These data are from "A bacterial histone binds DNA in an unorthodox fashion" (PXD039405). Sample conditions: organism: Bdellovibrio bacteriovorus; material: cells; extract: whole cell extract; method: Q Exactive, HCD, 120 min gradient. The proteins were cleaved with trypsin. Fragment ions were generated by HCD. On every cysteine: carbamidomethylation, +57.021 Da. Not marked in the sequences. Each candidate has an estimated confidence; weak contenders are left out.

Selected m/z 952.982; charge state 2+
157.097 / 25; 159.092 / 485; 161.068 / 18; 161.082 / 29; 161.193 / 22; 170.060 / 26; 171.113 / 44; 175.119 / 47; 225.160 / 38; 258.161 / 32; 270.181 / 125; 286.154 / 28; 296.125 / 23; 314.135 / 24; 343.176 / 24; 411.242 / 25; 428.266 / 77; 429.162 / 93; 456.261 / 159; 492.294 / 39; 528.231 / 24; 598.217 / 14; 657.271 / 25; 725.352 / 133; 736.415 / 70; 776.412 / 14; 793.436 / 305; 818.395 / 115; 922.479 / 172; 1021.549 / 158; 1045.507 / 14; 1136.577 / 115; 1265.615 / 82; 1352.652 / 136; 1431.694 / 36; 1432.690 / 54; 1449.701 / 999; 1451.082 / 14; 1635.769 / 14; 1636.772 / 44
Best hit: LGVWPSEDVEGPFGFLR, 99%
Molecular formula: C90H129N21O25; Calculated mass: 1903.9468 Da; Explained intensity: 94%; Bond coverage: 12 of 16; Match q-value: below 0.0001; Taxon: Bdellovibrio bacteriovorus
Fragment ions: [(175.119, "y1 +R"), (492.294, "y4 +GFL"), (736.415, "y6 +PF"), (793.436, "y7 +G"), (922.479, "y8 +E"), (1021.549, "y9 +V"), (1136.577, "y10 +D"), (1265.615, "y11 +E"), (1352.652, "y12 +S"), (1449.701, "y13 +P"), (725.352, "y13++"), (1635.769, "y14 +W"), (818.395, "y14++"), (171.113, "b2 +LG"), (270.181, "b3 +V"), (456.261, "b4 +W"), (776.412, "y7-NH3"), (1431.694, "y13-H2O"), (428.266, "a4"), (157.097, "internal-GV"), (258.161, "internal-VW-CO"), (286.154, "internal-VW"), (296.125, "internal-PSE-H2O"), (314.135, "internal-PSE"), (343.176, "internal-GVW"), (429.162, "internal-PSED"), (528.231, "internal-PSEDV"), (657.271, "internal-PSEDVE"), (159.092, "imm. W"), (1432.690, "y13-H2O isotope")]